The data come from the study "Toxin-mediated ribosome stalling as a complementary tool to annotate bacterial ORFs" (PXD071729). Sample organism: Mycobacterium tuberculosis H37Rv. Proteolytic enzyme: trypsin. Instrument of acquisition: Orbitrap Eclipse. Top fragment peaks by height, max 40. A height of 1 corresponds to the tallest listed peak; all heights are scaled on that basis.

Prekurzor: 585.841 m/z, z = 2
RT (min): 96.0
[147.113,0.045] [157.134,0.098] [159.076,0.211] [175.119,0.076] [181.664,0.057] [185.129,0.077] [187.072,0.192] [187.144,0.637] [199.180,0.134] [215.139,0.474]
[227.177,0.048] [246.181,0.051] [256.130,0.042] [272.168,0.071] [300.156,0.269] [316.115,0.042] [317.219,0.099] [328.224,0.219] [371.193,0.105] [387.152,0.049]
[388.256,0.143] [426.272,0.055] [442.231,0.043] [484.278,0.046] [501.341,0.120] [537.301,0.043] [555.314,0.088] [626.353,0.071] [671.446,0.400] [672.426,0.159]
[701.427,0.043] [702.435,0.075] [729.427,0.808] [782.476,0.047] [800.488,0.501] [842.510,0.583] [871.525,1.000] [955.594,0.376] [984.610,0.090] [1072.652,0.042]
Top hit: DAIAEGILAAVK
Confidence: 99%
Modified residues: none | Theoretical neutral mass: 1169.6656 Da | Explained intensity: 47% | Cleavages seen: 9 of 11 | Organism: Mycobacterium tuberculosis | Residues whose order the peaks leave open: D1-A2, G6-I7
Peak identities: y_9 at 871.53 | y_8 at 800.49 | y_7 at 671.45 | b_3 at 300.16 | a_2 at 159.08 | b_2 at 187.07 | y_4 at 388.26 | internal-IL-CO at 199.18 | y_5 at 501.34 | b_4 at 371.19 | y_3 at 317.22 | internal-AI-CO at 157.13 | y_10 at 984.61 | internal-AI at 185.13 | y_2 at 246.18 | internal-IL at 227.18 | y_8-H2O at 782.48 | y_1 at 147.11
Probably co-isolated: TLLLGSPSLLR, 2+, precursor 585.37. Ions: y_1 at 175.12 | b_2 at 215.14 | b_3 at 328.22 | y_7 at 729.43 | y_8 at 842.51 | y_9 at 955.59